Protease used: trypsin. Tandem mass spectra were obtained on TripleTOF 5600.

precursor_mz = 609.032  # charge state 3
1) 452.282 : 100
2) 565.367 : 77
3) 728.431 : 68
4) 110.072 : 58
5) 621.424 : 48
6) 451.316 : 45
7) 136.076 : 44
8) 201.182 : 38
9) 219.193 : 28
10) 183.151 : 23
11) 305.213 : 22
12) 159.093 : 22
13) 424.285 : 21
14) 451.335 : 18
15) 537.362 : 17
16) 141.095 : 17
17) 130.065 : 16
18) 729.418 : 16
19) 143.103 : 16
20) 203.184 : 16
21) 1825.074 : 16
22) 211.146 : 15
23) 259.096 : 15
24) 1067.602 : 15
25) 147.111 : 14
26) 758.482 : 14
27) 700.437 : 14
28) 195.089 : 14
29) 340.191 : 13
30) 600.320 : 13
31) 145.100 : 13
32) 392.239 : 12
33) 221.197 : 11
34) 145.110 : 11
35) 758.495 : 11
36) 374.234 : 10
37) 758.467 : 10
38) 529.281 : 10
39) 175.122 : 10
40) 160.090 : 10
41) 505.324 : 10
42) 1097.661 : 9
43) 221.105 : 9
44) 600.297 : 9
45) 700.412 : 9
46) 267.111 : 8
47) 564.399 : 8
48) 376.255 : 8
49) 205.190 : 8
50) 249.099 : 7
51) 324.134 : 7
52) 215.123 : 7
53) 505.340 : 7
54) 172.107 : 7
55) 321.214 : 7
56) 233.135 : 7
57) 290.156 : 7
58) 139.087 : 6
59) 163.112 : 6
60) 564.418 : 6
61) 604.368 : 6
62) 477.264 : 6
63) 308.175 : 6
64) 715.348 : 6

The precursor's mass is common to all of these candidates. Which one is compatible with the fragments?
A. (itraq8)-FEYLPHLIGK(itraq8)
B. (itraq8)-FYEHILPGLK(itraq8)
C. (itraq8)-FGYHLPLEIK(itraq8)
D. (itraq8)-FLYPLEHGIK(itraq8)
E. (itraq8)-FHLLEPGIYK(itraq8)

D
Matched b and y ions per candidate: 3 for A, 4 for B, 3 for C, 9 for D and 2 for E.

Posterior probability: 99%
Interpreted peaks:
110.072 immonium H
136.076 immonium Y
183.151 int(PL-CO)
195.089 int(HG)
211.146 int(PL)
249.099 int(EH-H2O)
267.111 int(EH)
305.213 tag ion
424.285 a(1)
451.316 y(1)
452.282 b(1)
537.362 a(2)
564.399 y(2)
565.367 b(2)
621.424 y(3)
700.437 a(3)
728.431 b(3)
758.482 y(4)
1067.602 b(6)
1097.661 y(7)
1825.074 p